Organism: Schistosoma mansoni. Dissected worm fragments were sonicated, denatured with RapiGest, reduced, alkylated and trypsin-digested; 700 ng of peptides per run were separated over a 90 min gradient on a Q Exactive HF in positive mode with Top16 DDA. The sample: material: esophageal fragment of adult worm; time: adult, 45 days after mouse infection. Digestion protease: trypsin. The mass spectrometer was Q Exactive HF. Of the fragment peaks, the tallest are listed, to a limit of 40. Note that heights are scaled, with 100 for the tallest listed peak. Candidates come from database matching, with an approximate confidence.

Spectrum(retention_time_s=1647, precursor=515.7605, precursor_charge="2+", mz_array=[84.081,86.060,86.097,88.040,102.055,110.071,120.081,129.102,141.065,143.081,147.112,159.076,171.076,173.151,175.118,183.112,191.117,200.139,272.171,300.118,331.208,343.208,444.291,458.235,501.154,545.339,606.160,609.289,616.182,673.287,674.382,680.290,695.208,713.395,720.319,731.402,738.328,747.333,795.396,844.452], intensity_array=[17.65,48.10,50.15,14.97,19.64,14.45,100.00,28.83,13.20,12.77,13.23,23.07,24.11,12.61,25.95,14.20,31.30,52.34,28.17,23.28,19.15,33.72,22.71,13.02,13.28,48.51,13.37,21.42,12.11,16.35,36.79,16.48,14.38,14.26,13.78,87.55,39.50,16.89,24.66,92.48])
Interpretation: GEP[Oxidation]GETIVGR
Reliability: good
Other possibilities: none close
PTMs: oxidation on P3
Chemical formula: C42H71N13O17
Calculated mass: 1029.5091 Da
Explained intensity: 41%
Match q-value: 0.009
Protein: Collagen IV NC1 domain-containing protein (A0A5K4F2I7)
Protein positions: 1183-1192
Taxon: Schistosoma mansoni
Order not fixed by the main ion series: G1-E2, V8-G9
Peak assignments: 86.097 (immonium L/I) | 102.055 (immonium E) | 159.076 (a2) | 175.118 (y1) | 300.118 (b3) | 331.208 (y3) | 444.291 (y4) | 545.339 (y5) | 674.382 (y6) | 713.395 (y7-H2O) | 731.402 (y7) | 844.452 (y8)